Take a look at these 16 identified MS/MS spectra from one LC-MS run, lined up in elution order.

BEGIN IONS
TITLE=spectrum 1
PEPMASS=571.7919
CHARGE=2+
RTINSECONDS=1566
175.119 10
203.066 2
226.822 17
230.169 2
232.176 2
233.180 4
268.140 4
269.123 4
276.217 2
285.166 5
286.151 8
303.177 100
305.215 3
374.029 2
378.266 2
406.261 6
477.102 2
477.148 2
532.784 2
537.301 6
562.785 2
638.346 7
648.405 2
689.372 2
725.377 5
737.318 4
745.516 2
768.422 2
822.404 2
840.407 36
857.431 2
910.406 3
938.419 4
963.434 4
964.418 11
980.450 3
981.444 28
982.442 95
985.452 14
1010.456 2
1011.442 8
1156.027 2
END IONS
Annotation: y1 (175.119), int. SD (203.066), y2-H2O (285.166), y2-NH3 (286.151), y2 (303.177), whole tag (305.215), a1 (378.266), b1 (406.261), b2 (537.301), prec-H2O++ (562.785), b3 (638.346), b4 (725.377), y6 (737.318), b5-H2O (822.404), b5 (840.407)
Peptide matches:
1. (+304.21)-TMTSDQR [99%]
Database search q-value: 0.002

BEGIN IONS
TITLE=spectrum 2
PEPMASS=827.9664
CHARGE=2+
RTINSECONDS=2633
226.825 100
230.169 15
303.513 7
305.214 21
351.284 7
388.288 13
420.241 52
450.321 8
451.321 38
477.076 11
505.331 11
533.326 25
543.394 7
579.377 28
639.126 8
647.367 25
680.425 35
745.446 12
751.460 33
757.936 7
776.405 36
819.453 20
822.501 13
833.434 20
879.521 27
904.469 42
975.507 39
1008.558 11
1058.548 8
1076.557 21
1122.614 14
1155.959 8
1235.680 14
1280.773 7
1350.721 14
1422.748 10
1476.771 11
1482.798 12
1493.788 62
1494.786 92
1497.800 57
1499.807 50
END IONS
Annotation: whole tag (305.214), b1 (420.241), y1 (451.321), a2 (505.331), b2 (533.326), y2 (579.377), b3 (647.367), y3 (680.425), y4 (751.460), b4 (776.405), prec-NH3++ (819.453), y5 (822.501), b5 (833.434), y6 (879.521), b6 (904.469), b7 (975.507), y7 (1008.558), b8-H2O (1058.548), b8 (1076.557), y8 (1122.614), y9 (1235.680)
Peptide matches:
1. (+304.21)-DLNEGAATQK(+304.21) [99%]
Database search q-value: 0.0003

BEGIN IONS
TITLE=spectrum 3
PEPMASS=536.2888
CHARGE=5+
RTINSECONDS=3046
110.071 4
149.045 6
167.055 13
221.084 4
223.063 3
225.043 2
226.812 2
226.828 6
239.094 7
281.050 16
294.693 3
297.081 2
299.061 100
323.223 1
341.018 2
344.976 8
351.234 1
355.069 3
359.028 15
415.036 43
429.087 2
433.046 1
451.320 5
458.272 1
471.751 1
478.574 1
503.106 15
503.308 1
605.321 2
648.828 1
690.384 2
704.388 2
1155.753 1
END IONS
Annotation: imm(H) (110.071), y2++ (294.693), y3++ (351.234), y1 (451.320), b6++ (471.751), b10+++ (478.574), b3 (605.321), b9++ (648.828), b4 (704.388)
Peptide matches:
1. (+304.21)-EGNVHTPQEHVSIEDLHK(+304.21) [90%]
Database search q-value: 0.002

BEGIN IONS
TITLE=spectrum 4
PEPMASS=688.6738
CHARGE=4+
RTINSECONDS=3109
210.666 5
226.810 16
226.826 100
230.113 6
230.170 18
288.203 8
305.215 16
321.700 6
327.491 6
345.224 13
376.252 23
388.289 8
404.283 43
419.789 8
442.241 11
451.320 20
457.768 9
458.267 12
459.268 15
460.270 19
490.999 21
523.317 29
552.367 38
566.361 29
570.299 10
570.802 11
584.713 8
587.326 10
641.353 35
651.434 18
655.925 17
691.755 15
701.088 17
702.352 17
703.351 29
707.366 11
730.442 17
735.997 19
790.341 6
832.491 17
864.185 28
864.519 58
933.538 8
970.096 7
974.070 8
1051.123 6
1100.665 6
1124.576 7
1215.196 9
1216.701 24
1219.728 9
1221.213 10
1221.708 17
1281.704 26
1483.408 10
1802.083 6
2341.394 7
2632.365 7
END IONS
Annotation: whole tag (305.215), b2++ (419.789), y1 (451.320), b5+++ (490.999), y2 (552.367), b8+++ (584.713), y9++ (641.353), y3 (651.434), b11+++ (701.088), b5++ (735.997), b11++ (1051.123), b12++ (1100.665), y9 (1281.704)
Peptide matches:
1. (+304.21)-K(+304.21)TVTK(+304.21)PPSEGYVTK(+304.21) [90%]
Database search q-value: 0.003

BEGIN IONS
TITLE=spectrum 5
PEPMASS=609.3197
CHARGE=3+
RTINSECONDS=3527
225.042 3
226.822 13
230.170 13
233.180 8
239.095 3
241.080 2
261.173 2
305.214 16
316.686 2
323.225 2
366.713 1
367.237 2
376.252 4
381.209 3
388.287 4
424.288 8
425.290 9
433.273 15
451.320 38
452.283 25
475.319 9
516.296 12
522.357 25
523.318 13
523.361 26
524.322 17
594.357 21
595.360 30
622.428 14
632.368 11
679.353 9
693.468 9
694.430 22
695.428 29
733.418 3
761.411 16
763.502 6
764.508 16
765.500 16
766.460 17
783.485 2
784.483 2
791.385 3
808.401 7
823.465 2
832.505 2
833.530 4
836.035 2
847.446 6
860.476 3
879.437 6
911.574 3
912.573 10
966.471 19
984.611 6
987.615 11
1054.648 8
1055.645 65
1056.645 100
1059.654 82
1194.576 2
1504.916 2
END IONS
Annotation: whole tag (305.214), b1 (433.273), y4 (516.296), b3 (632.368), y5 (679.353), a4 (733.418), b4 (761.411), y6 (808.401), b5 (860.476), y7 (879.437), y8 (966.471), y10 (1194.576)
Peptide matches:
1. (+304.21)-QAQEVSAEYPMIR [90%]
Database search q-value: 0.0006

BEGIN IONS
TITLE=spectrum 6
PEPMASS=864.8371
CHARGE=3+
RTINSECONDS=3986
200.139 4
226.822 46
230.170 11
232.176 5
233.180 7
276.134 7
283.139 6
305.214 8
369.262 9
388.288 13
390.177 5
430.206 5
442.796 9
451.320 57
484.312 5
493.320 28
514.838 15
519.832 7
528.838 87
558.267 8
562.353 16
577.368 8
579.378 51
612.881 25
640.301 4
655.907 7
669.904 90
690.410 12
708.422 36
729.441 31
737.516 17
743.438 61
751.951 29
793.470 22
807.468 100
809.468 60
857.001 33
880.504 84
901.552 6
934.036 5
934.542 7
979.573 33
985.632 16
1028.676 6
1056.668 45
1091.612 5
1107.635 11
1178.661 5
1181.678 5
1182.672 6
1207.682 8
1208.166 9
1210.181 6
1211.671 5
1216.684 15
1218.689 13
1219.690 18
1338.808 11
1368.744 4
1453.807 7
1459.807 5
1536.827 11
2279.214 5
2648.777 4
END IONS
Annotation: int. FQ (276.134), int. PAN (283.139), whole tag (305.214), b1++ (369.262), int. NFQ (390.177), int. PANF (430.206), b2++ (442.796), y1 (451.320), b3-H2O++ (484.312), b3++ (493.320), b4-H2O++ (519.832), b4++ (528.838), int. PANFQ (558.267), y2-NH3 (562.353), b5++ (577.368), y2 (579.378), b6++ (612.881), b7++ (669.904), y3-H2O (690.410), y3 (708.422), b1 (737.516), b8++ (743.438), b9++ (807.468), y4 (809.468), b10++ (857.001), y5 (880.504), b12-H2O++ (934.036), b12-H2O++ 13C (934.542), y6 (979.573), b3 (985.632), a4 (1028.676), b4 (1056.668), y7 (1107.635), b7 (1338.808), y9 (1368.744), y11 (1536.827)
Peptide matches:
1. (+304.21)-K(+304.21)FTAPANFQVATEQK(+304.21) [99%]
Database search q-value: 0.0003

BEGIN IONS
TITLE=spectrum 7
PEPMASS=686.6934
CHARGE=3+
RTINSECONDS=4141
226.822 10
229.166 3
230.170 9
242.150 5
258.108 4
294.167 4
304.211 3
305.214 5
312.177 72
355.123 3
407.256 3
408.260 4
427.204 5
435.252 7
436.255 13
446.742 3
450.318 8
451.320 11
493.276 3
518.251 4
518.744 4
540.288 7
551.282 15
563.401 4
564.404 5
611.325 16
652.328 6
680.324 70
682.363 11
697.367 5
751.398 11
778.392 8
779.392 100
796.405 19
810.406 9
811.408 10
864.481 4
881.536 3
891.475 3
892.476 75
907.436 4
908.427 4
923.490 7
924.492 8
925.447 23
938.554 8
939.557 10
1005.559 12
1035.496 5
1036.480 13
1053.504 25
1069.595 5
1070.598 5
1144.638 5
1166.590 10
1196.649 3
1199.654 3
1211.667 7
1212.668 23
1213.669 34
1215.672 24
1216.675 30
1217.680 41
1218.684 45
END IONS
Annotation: int. IQ (242.150), int. QE (258.108), y2-H2O (294.167), whole tag (305.214), y2 (312.177), a1 (408.260), y3 (427.204), b1 (436.255), y9-H2O++ (518.251), y9-NH3++ (518.744), y4 (540.288), b2 (551.282), y5 (611.325), a3 (652.328), b3 (680.324), y6 (682.363), a4 (751.398), y7-H2O (778.392), b4 (779.392), y7 (796.405), a5 (864.481), b5 (892.476), y8-H2O (907.436), y8-NH3 (908.427), y8 (925.447), b6 (1005.559), y9-H2O (1035.496), y9-NH3 (1036.480), y9 (1053.504), y10 (1166.590)
Peptide matches:
1. (+304.21)-MDEVLIQENAALDHR [99%]
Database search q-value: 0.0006

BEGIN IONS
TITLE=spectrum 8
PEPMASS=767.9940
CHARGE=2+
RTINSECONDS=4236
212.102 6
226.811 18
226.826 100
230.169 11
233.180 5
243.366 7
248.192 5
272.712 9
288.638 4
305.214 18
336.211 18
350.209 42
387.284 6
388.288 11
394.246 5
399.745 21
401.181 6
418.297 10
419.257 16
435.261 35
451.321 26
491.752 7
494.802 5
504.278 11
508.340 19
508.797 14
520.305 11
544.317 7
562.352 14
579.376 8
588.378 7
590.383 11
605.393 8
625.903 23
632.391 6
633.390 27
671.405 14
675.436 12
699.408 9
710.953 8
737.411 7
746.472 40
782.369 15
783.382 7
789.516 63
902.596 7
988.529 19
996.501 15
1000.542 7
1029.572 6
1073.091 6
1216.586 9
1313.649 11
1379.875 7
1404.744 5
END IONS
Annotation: whole tag (305.214), b1 (419.257), y1 (451.321), y6++ (508.340), b2 (520.305), y2-NH3 (562.352), y2 (579.376), a3 (605.393), b3 (633.390), y3-NH3 (675.436), b4 (746.472), y4 (789.516), y5 (902.596)
Peptide matches:
1. (+304.21)-NTLIPLQK(+304.21) [99%]
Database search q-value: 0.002

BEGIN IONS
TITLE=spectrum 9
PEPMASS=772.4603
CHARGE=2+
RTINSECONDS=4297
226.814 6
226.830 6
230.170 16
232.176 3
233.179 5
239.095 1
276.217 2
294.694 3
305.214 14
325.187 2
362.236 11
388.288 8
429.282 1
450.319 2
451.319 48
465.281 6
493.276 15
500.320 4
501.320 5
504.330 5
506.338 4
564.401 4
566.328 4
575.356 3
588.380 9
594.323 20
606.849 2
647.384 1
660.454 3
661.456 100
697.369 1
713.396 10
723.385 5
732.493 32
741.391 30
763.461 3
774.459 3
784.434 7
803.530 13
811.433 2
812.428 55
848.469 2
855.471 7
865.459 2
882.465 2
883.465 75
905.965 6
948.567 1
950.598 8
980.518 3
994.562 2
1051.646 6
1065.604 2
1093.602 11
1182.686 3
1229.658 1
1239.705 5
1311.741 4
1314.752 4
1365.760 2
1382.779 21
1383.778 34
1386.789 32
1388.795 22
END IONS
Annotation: whole tag (305.214), b1 (362.236), y1 (451.319), a2 (465.281), b2 (493.276), y2 (564.401), a3 (566.328), b3 (594.323), y3 (661.456), a4 (713.396), b4-H2O (723.385), y4 (732.493), b4 (741.391), prec-H2O++ (763.461), a5 (784.434), y5 (803.530), b5 (812.428), a6 (855.471), b6-H2O (865.459), b6 (883.465), y6 (950.598), b7 (980.518), y7 (1051.646), a8 (1065.604), b8 (1093.602), y8 (1182.686)
Peptide matches:
1. (+304.21)-GMTFAAPIK(+304.21) [99%]
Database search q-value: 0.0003

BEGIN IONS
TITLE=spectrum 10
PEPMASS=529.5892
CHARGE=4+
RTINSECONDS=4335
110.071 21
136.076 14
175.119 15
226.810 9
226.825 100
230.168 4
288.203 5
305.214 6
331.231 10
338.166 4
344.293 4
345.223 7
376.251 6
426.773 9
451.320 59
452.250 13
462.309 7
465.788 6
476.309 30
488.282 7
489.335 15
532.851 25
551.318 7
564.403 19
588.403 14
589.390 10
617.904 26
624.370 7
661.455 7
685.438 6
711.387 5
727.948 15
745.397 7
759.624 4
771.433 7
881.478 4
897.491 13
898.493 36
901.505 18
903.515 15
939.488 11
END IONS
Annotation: imm(Y) (136.076), whole tag (305.214), y3++ (331.231), b2++ (426.773), y1 (451.320), b3++ (476.309), b4++ (532.851), y2 (564.403), b5++ (589.390), b6++ (617.904), y3 (661.455), b8++ (727.948)
Peptide matches:
1. (+304.21)-DK(+304.21)VILGYGPIK(+304.21) [99%]
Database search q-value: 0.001

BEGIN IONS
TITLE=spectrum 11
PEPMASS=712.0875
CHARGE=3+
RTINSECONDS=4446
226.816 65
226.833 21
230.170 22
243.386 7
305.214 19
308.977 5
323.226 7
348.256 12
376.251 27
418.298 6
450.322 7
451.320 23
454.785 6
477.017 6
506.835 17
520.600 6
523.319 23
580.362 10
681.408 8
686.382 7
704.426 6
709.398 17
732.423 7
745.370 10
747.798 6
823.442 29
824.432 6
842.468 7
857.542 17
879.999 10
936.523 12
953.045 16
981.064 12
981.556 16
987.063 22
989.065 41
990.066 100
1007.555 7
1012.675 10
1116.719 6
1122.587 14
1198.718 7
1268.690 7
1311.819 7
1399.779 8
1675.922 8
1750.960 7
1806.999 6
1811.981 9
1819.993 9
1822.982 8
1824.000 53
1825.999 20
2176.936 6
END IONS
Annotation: whole tag (305.214), a1 (348.256), b1 (376.251), y1 (451.320), y3++ (506.835), b2 (523.319), y2 (580.362), a3 (681.408), y7-H2O++ (704.426), b3 (709.398), b4 (823.442), b9++ (842.468), y9++ (879.999), b5 (936.523), b6 (1007.555), y3 (1012.675), b7 (1122.587), y5 (1198.718), y6 (1311.819)
Peptide matches:
1. (+304.21)-AFWNIADK(+304.21)EK(+304.21) [99%]
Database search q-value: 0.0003

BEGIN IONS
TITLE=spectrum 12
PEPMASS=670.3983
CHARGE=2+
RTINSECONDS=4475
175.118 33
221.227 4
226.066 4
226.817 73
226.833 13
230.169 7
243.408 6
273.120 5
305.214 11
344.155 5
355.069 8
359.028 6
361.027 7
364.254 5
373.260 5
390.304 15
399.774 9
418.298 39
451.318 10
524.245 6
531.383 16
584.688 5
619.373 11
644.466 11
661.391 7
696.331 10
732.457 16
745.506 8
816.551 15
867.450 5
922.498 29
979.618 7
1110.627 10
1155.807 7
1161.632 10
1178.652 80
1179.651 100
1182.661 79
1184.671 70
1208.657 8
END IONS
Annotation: y1 (175.118), y2-NH3 (273.120), whole tag (305.214), y3-NH3 (344.155), a1 (390.304), b1 (418.298), y4 (524.245), b2 (531.383), b3 (644.466), prec-H2O++ (661.391), y6 (696.331), b5 (816.551), y8 (922.498), b6 (979.618)
Peptide matches:
1. (+304.21)-ILLTAYADR [99%]
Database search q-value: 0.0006

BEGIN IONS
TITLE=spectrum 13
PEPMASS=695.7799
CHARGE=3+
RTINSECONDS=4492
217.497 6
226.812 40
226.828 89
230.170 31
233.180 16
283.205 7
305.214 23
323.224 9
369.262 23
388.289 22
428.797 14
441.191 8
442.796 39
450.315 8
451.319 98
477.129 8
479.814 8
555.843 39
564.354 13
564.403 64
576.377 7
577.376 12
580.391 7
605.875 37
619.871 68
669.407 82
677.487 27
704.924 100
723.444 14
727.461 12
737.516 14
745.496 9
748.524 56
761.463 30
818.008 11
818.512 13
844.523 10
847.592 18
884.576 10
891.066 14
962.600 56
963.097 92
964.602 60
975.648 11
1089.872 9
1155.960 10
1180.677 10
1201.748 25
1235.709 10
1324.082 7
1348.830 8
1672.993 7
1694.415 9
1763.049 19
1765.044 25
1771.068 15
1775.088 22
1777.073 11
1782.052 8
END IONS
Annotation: whole tag (305.214), b1++ (369.262), b2++ (442.796), y1 (451.319), y6-NH3++ (479.814), b4++ (555.843), y2 (564.403), b5++ (619.871), b6++ (669.407), y3 (677.487), b7++ (704.924), b1 (737.516), y4 (748.524), b8++ (761.463), b9++ (818.008), b9++ 13C (818.512), y5 (847.592), b2 (884.576), b3-NH3 (964.602), y6 (975.648), y8 (1201.748)
Peptide matches:
1. (+304.21)-K(+304.21)FPEQVALLK(+304.21) [99%]
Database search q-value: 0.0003

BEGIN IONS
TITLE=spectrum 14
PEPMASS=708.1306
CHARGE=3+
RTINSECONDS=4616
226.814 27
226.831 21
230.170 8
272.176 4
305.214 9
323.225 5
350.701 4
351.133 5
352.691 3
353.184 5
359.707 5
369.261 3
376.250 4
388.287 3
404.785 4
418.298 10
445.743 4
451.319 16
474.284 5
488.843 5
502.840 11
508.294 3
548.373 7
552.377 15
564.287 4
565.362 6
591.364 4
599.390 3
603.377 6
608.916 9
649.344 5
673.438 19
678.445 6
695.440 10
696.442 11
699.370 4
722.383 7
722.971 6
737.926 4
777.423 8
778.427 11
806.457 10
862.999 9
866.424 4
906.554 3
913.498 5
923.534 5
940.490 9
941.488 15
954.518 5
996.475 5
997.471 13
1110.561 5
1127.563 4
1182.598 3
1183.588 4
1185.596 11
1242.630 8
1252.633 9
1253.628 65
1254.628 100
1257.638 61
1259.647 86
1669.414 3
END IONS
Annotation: whole tag (305.214), b1++ (369.261), y1 (451.319), b4++ (502.840), b5++ (552.377), y2 (565.362), b6++ (608.916), b7++ (673.438), y3 (678.445), b8++ (722.971), y5 (906.554)
Peptide matches:
1. (+304.21)-K(+304.21)APVVIEVLNK(+304.21) [90%]
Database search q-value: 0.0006
Likely also present: (+304.21)-LMNNYWIR (2+), giving y3 (474.284), b4 (777.423), b5 (940.490), y7 (996.475)

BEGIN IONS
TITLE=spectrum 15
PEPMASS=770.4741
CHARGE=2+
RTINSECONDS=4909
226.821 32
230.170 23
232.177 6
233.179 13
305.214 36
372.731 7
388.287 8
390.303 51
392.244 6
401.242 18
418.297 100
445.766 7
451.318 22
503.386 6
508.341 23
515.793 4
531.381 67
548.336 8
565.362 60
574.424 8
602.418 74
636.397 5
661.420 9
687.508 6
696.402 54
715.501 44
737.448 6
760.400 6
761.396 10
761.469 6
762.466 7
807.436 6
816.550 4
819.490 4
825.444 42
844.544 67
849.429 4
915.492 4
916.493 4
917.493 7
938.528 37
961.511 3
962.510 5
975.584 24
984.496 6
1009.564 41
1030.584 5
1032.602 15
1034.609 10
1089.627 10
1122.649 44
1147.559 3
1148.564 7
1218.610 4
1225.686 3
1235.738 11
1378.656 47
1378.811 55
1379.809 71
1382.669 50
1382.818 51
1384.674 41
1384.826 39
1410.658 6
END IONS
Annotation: whole tag (305.214), a1 (390.303), b1 (418.297), y1 (451.318), a2 (503.386), y2 (508.341), b2 (531.381), y3-NH3 (548.336), y3 (565.362), a3 (574.424), b3 (602.418), a4 (687.508), y4 (696.402), b4 (715.501), prec-H2O++ (761.469), y5-H2O (807.436), a5 (816.550), y5 (825.444), b5 (844.544), y6 (938.528), b6 (975.584), y7 (1009.564), b7 (1032.602), b8 (1089.627), y8 (1122.649)
Peptide matches:
1. (+304.21)-ILALEMGGK(+304.21) [99%]
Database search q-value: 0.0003

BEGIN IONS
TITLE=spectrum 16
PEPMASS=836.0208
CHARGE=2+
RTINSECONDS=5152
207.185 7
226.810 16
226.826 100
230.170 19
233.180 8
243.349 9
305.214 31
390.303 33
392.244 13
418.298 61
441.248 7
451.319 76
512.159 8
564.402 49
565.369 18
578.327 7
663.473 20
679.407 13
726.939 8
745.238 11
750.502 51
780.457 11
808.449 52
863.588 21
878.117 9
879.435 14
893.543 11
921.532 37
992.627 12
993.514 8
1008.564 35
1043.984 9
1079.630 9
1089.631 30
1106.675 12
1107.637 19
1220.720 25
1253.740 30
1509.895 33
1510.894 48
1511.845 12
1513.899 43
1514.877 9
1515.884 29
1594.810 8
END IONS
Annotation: whole tag (305.214), a1 (390.303), b1 (418.298), y1 (451.319), y2 (564.402), b2 (565.369), y3 (663.473), b3 (679.407), y4 (750.502), a4 (780.457), b4 (808.449), y5 (863.588), a5 (893.543), b5 (921.532), y6 (992.627), b6 (1008.564), b7-H2O (1089.631), y7 (1106.675), b7 (1107.637), b8 (1220.720), y8 (1253.740)
Peptide matches:
1. (+304.21)-IFNEISVIK(+304.21) [99%]
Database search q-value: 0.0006

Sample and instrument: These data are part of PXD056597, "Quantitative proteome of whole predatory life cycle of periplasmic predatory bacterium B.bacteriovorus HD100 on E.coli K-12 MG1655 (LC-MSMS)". The sample was obtained from Bdellovibrio bacteriovorus HD100. The sample: strain: HD100 and K-12 MG1655; material: cell pellet; genotype: wild type; medium: Ca/HEPES buffer. Proteolysis was carried out with trypsin. Analysis was carried out on Orbitrap Fusion Lumos.